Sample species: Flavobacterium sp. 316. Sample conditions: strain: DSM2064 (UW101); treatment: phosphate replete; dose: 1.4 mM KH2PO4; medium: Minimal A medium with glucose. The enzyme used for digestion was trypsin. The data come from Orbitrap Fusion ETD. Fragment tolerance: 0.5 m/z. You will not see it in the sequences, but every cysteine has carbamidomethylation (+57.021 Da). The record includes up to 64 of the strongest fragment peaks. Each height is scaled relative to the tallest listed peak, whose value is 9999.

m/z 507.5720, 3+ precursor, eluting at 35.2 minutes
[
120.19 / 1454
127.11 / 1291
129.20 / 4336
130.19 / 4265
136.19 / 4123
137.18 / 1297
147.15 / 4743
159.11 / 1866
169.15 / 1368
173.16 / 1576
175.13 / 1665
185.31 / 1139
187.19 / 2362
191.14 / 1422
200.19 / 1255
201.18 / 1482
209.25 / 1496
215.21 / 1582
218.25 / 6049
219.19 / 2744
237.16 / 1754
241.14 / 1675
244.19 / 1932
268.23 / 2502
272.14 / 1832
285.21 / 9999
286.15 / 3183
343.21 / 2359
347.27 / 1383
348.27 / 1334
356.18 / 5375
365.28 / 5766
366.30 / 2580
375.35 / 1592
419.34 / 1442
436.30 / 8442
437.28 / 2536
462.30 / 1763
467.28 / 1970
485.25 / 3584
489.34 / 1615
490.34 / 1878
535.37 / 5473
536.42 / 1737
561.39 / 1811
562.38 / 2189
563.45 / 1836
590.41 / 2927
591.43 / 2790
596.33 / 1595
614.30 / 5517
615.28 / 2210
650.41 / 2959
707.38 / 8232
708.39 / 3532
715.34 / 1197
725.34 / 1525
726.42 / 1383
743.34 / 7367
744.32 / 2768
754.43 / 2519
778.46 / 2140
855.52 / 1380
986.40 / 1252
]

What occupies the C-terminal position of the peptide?
Lysine [K].

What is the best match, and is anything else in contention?
* FHAEEEAGDVAFAK (98%)

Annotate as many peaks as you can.
mz,ion
147.15,y1
218.25,y2
365.28,y3
436.30,y4
535.37,y5
650.41,y6
707.38,y7
778.46,y8
285.21,b2
356.18,b3
485.25,b4
614.30,b5
743.34,b6
986.40,b9
129.20,y1-H2O
200.19,y2-H2O
201.18,y2-NH3
347.27,y3-H2O
467.28,b4-H2O
596.33,b5-H2O
725.34,b6-H2O
715.34,a6
120.19,F immonium
437.28,y4 iso1
536.42,y5 iso1
615.28,b5 iso1
708.39,y7 iso1
744.32,b6 iso1

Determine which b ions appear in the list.
b2, b3, b4, b5, b6 and b9.

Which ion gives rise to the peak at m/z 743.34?
m/z 743.34: b6, the first 6 residues (FHAEEE), charge 1+.

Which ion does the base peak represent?
m/z: 285.21 | Ion: b2 | Description: the first 2 residues (FH), charge 1+